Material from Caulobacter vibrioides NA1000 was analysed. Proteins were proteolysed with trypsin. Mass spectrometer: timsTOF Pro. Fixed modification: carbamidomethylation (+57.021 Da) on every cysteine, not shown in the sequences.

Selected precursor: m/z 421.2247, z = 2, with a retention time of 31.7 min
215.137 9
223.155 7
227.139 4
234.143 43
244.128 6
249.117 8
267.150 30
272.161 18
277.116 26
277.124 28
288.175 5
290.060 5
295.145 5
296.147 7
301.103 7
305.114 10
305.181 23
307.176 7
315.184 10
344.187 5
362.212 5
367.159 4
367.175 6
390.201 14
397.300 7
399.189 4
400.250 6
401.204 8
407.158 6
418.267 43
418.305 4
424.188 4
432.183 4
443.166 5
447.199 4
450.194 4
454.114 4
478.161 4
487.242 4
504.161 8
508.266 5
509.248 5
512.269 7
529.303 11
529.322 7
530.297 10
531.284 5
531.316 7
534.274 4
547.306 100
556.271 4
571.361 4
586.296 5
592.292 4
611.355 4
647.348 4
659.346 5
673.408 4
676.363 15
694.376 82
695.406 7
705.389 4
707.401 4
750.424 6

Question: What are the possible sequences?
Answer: FFEIASK (0.99)

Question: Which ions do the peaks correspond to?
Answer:
- y2, 234.143
- a2, 267.150
- IAS internal, 272.161
- FE internal, 277.116
- b2, 295.145
- y3, 305.181
- FEI internal, 390.201
- y4-H2O, 400.250
- EIAS internal, 401.204
- y4, 418.267
- b3, 424.188
- y5-H2O, 529.303
- y5, 547.306
- y6-H2O, 676.363
- y6, 694.376